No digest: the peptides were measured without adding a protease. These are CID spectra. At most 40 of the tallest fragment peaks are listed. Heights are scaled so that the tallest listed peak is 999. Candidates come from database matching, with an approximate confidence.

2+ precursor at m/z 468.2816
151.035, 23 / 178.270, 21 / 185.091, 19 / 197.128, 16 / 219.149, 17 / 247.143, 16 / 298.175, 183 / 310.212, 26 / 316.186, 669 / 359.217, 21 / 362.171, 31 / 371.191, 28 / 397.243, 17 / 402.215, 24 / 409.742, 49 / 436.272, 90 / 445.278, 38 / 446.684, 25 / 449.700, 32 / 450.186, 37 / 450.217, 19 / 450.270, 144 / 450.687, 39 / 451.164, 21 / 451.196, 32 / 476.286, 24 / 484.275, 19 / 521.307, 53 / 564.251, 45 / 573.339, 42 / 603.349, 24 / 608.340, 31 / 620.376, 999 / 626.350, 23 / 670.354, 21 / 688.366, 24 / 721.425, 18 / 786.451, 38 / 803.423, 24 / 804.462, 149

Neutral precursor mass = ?
934.549 Da, which is the difference m/z − 1.00728 multiplied by 2.

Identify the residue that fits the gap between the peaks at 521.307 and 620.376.
With a residue mass of 99.068, valine (V) matches the gap of 99.069.

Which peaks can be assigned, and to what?
316.186 → y3 +PSI
626.350 → y6 +PNV
197.128 → b2 +VP
310.212 → b3 +L
521.307 → b5 +PN
620.376 → b6 +V
804.462 → b8 +PS
298.175 → y3-H2O
397.243 → y4-H2O
608.340 → y6-H2O
721.425 → y7-H2O
603.349 → b6-NH3
786.451 → b8-H2O
185.091 → internal-PS

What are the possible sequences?
VPLPNVPSI
Conf.: 99%
Alternatives: n/a

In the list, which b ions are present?
b2, b3, b5, b6 and b8.